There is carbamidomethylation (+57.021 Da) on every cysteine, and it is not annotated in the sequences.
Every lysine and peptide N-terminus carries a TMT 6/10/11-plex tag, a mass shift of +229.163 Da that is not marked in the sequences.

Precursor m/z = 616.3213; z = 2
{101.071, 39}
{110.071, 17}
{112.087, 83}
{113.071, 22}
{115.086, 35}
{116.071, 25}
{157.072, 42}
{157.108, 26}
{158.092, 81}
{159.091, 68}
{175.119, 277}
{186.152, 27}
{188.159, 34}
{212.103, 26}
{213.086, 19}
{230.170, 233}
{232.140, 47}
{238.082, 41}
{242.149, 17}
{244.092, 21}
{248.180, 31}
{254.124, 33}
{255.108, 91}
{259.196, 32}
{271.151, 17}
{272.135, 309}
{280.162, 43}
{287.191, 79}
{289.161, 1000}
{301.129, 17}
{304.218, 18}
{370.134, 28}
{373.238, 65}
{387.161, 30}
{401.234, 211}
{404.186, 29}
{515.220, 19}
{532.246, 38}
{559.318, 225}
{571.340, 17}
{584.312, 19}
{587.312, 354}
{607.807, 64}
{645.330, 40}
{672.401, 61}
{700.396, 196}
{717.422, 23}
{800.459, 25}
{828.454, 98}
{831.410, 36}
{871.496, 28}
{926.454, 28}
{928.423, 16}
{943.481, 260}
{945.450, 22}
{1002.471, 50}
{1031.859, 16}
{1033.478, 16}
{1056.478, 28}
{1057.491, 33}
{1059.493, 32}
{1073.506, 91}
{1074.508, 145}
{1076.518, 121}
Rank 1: GNWLQDNR [99%]
Chemical formula: C50[13C]4H83N16[15N]O16 | Theoretical neutral mass: 1230.6308 Da | Error: -2.3 ppm | Cleavages seen: 7 of 7 | Neutral mass: 1230.628 Da
Interpreted peaks:
{101.071, 39} = imm(Q)
{110.071, 17} = unassigned
{112.087, 83} = imm(R-NH3)
{113.071, 22} = unassigned
{115.086, 35} = unassigned
{116.071, 25} = unassigned
{157.072, 42} = unassigned
{157.108, 26} = y1-H2O
{158.092, 81} = y1-NH3
{159.091, 68} = imm(W)
{175.119, 277} = y1
{186.152, 27} = unassigned
{188.159, 34} = unassigned
{212.103, 26} = unassigned
{213.086, 19} = unassigned
{230.170, 233} = whole tag
{232.140, 47} = unassigned
{238.082, 41} = unassigned
{242.149, 17} = internal-LQ
{244.092, 21} = internal-QD
{248.180, 31} = unassigned
{254.124, 33} = unassigned
{255.108, 91} = unassigned
{259.196, 32} = a1
{271.151, 17} = y2-H2O
{272.135, 309} = y2-NH3
{280.162, 43} = unassigned
{287.191, 79} = b1
{289.161, 1000} = y2
{301.129, 17} = internal-NW
{304.218, 18} = unassigned
{370.134, 28} = unassigned
{373.238, 65} = a2
{387.161, 30} = y3-NH3
{401.234, 211} = b2
{404.186, 29} = y3
{515.220, 19} = y4-NH3
{532.246, 38} = y4
{559.318, 225} = a3
{571.340, 17} = unassigned
{584.312, 19} = unassigned
{587.312, 354} = b3
{607.807, 64} = precursor-NH3++
{645.330, 40} = y5
{672.401, 61} = a4
{700.396, 196} = b4
{717.422, 23} = unassigned
{800.459, 25} = a5
{828.454, 98} = b5
{831.410, 36} = y6
{871.496, 28} = unassigned
{926.454, 28} = b6-NH3
{928.423, 16} = y7-NH3
{943.481, 260} = b6
{945.450, 22} = y7
{1002.471, 50} = unassigned
{1031.859, 16} = unassigned
{1033.478, 16} = unassigned
{1056.478, 28} = unassigned
{1057.491, 33} = unassigned
{1059.493, 32} = unassigned
{1073.506, 91} = unassigned
{1074.508, 145} = unassigned
{1076.518, 121} = unassigned

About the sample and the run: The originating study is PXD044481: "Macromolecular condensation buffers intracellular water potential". The sample under study is from Mus musculus. Sample details: material: primary lung fibroblasts; tmt channels: control, hypoosmotic, hyperosmotic, low temperature, high temperature (duplicates) mixed in one run. The protease here was trypsin. The fragmentation method was HCD, and the measurements were made on Q Exactive.